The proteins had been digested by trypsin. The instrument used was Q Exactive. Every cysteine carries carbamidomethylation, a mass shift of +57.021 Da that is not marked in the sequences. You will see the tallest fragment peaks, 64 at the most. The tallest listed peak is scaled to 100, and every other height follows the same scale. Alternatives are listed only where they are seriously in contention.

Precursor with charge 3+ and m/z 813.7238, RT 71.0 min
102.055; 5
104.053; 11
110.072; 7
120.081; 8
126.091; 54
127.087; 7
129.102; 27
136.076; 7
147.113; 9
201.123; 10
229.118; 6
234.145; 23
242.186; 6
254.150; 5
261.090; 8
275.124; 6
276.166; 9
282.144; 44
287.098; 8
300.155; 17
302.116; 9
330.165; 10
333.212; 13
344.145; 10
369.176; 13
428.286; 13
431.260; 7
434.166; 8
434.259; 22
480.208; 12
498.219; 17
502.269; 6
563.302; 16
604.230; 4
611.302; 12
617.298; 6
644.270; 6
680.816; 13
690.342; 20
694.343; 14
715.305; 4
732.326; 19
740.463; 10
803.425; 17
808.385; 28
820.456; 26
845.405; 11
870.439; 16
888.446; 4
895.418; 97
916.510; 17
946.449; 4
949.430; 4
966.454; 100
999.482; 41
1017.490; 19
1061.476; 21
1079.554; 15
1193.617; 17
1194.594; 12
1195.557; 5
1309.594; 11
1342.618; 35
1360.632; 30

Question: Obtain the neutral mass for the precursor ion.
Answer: Take the m/z, subtract 1.00728, multiply what remains by 3, and you get 2438.150 Da.

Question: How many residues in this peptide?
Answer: Residue count: 21.

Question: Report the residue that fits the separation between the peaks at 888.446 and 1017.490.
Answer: It works out to 129.044, which fits glutamate (E) (residue mass 129.043).

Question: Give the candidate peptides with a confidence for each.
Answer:
1) EK[Acetyl]SELKMEIDDLASNMETVSK (prob. 99%)

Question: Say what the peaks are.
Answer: 102.055 (a(1)) | 104.053 (Imm-M) | 126.091 (Imm-K(ac)-NH3) | 129.102 (y(1)-H2O) | 147.113 (y(1)) | 201.123 (TV internal) | 229.118 (ID internal) | 234.145 (y(2)) | 242.186 (LK internal) | 261.090 (ME internal) | 282.144 (b(2)-H2O) | 300.155 (b(2)) | 330.165 (SEL internal) | 333.212 (y(3)) | 344.145 (IDD internal) | 369.176 (b(3)-H2O) | 434.259 (y(4)) | 498.219 (b(4)-H2O) | 502.269 (ELKM internal) | 563.302 (y(5)) | 611.302 (b(5)-H2O) | 680.816 (b(11)++) | 694.343 (y(6)) | 808.385 (y(7)) | 870.439 (b(7)-H2O) | 888.446 (b(7)) | 895.418 (y(8)) | 949.430 (y(9)-NH3) | 966.454 (y(9)) | 999.482 (b(8)-H2O) | 1017.490 (b(8)) | 1309.594 (y(12)) | 1342.618 (b(11)-H2O) | 1360.632 (b(11))
Likely interfering peptide: STMINYLLGLEDTR (2+), giving 276.166 (y(2)) | 690.342 (y(6)) | 803.425 (y(7)) | 916.510 (y(8)) | 1193.617 (y(10))